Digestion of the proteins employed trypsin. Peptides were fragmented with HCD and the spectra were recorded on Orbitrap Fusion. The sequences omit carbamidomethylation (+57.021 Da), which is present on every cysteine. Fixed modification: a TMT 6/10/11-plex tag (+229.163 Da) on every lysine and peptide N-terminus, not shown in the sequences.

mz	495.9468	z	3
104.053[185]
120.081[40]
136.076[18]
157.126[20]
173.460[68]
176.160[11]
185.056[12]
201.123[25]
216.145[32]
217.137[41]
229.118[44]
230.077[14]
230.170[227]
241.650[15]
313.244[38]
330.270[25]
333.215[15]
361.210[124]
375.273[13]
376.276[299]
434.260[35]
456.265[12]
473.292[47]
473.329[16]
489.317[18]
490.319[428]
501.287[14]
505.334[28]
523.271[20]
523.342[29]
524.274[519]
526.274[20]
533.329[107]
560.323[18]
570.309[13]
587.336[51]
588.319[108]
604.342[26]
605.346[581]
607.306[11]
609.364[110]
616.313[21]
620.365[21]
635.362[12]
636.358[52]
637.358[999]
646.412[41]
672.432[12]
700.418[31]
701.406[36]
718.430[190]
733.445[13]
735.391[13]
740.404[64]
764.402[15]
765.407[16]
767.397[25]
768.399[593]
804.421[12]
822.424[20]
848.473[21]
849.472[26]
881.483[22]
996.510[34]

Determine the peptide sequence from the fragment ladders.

The precursor m/z of 495.9468 at charge 3+ translates to a neutral mass of 1484.819 Da.

Series: y; read from: C-terminus; start: water plus a proton (19.018):
y1 376.276: +357.258 = K(+229.16)
y2 490.319: +114.043 = N
y3 605.346: +115.027 = D
y4 718.430: +113.084 = L/I
y5 849.472: +131.042 = M
Last y -> MH+ (whole peptide): 636.35 = an unread stretch

The b ladder begins at 1.007 (a proton) and is read from the N-terminus:
b1 361.210: +360.203 = M with the terminal +229.16
b2 524.274: +163.064 = Y
b3 637.358: +113.084 = L/I
b4 768.399: +131.041 = M
b5 881.483: +113.084 = L/I
b6 996.510: +115.027 = D
Final b -> MH+ less water: 471.31 = possibly K(+229.16) + N (order not shown)

Peptide match MYLMLDNK; calc. mass 1484.814 Da. The masses do not tell L from I, so that choice is not read from the ladders.

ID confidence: firm
Fragment ions: 376.276 (y1) | 490.319 (y2) | 605.346 (y3) | 718.430 (y4) | 849.472 (y5) | 361.210 (b1) | 524.274 (b2) | 637.358 (b3) | 768.399 (b4) | 881.483 (b5) | 996.510 (b6) | 473.292 (y2-NH3) | 587.336 (y3-H2O) | 588.319 (y3-NH3) | 700.418 (y4-H2O) | 701.406 (y4-NH3) | 333.215 (a1) | 609.364 (a3) | 740.404 (a4) | 201.123 (int(LD-CO)) | 229.118 (int(LD)) | 230.077 (int(DN)) | 104.053 (M immonium) | 136.076 (Y immonium) | 230.170 (intact tag)